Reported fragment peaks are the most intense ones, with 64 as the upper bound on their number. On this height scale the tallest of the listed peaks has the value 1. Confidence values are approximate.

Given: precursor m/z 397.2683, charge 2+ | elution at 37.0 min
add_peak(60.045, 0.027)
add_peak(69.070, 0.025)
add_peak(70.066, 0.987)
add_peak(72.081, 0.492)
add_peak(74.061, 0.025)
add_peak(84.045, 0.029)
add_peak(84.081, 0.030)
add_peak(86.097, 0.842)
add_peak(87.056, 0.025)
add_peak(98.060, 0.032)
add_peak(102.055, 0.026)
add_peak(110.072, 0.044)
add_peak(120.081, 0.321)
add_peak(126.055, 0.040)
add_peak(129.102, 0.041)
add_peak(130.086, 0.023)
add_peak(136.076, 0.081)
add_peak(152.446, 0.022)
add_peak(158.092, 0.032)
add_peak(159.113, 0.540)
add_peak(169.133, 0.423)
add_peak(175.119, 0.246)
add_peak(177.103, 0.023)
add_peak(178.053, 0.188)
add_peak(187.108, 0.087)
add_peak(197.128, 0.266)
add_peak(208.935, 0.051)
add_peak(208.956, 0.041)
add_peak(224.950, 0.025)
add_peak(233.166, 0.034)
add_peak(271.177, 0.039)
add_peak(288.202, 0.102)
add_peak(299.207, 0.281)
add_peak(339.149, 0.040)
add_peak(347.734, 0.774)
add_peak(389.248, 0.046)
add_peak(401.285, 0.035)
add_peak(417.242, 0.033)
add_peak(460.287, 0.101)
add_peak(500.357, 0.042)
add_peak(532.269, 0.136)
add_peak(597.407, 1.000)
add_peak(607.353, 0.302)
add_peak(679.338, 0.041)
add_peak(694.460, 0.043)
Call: VPPVLLR (confidence 99%)
Monoisotopic mass: 792.5222 Da; Error: -0.1 ppm; Intensity explained: 69%; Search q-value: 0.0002; Source protein: Carnitine O-acetyltransferase (RAM_35440, A0A9R0P3K1); Location: 135-141; Protein's organism: Amycolatopsis mediterranei
Ion assignments:
ion	m/z
imm(P)	70.066
imm(V)	72.081
imm(L/I)	86.097
y1-NH3	158.092
a2	169.133
y1	175.119
b2	197.128
y2-NH3	271.177
y2	288.202
y5(2+)	299.207
y6(2+)	347.734
y3	401.285
y4	500.357
y5	597.407
y6	694.460

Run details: The material is from Amycolatopsis mediterranei S699. The sample: material: cells. Digest: trypsin. Acquired on Q Exactive.